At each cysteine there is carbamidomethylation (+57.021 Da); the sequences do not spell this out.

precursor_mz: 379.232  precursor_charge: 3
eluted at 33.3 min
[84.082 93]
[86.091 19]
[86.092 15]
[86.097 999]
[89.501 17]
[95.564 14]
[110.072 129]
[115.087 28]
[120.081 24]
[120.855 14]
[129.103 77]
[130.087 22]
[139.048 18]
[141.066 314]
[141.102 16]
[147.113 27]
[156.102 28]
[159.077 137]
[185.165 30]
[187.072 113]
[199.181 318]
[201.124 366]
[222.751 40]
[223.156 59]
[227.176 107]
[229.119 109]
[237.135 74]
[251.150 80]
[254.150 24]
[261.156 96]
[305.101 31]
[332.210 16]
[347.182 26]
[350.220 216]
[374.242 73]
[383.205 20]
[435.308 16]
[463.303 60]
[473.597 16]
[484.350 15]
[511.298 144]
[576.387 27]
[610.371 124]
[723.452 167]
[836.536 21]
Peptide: ADIILVHLNK [almost certain]
PTMs: none
Chemical formula: C52H90N14O14
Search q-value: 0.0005
Species: Sordaria macrospora
Measured neutral mass: 1134.674 Da
Order taken from the database: A1-D2
Fragment matches:
immonium K-17	84.082
immonium L/I	86.097
immonium H	110.072
y1-18	129.103
y1-17	130.087
y1	147.113
a2	159.077
b2	187.072
II-28 internal	199.181
DI-28 internal	201.124
HL-28 internal	223.156
II internal	227.176
DI internal	229.119
VH internal	237.135
HL internal	251.150
y2	261.156
LVH internal	350.220
y3	374.242
ILVH internal	463.303
y4	511.298
y5	610.371
y6	723.452
y7	836.536

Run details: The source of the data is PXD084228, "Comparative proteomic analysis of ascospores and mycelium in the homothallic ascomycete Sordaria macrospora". The sample derives from Sordaria macrospora. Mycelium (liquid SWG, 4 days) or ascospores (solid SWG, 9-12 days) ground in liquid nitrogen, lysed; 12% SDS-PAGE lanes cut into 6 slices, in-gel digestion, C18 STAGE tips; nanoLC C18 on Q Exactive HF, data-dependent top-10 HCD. The sample: genotype: wild type; medium: SWG medium. Cleavage enzyme: trypsin. Fragment spectra were generated by HCD and measured on Q Exactive HF.